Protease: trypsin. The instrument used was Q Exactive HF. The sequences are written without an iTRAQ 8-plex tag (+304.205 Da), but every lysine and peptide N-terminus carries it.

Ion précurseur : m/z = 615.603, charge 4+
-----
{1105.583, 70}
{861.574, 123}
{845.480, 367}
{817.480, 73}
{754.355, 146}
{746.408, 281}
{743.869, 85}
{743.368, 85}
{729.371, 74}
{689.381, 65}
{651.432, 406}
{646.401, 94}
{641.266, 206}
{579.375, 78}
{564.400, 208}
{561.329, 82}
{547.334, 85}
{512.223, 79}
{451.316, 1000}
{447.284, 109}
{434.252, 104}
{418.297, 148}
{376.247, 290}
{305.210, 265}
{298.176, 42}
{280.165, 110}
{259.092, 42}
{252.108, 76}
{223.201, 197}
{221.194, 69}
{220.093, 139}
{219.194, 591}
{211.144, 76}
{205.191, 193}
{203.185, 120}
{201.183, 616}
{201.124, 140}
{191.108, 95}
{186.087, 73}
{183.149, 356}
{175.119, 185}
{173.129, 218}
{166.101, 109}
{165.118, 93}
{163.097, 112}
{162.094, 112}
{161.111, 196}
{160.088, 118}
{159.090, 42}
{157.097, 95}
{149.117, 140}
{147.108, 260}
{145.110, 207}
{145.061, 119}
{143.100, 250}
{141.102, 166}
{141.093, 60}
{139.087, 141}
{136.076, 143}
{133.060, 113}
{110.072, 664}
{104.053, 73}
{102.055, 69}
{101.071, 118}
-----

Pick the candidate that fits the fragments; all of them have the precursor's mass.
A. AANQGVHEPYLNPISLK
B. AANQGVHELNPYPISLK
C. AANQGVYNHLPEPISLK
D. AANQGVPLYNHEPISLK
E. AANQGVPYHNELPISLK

E; AANQGVPYHNELPISLK. Matched b and y ions per candidate: 10 for A, 10 for B, 10 for C, 10 for D and 12 for E.

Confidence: 0.99
Assignments:
* 451.316 = y(1)
* 564.400 = y(2)
* 651.432 = y(3)
* 861.574 = y(5)
* 376.247 = b(1)
* 447.284 = b(2)
* 561.329 = b(3)
* 689.381 = b(4)
* 746.408 = b(5)
* 845.480 = b(6)
* 1105.583 = b(8)
* 743.368 = b(11)^2+
* 729.371 = b(5)-NH3
* 817.480 = a(6)
* 280.165 = int PIS-H2O
* 298.176 = int PIS
* 512.223 = int PYHN
* 641.266 = int PYHNE
* 101.071 = immonium Q
* 102.055 = immonium E
* 110.072 = immonium H
* 136.076 = immonium Y
* 305.210 = intact tag
* 743.869 = b(11)^2+ isotope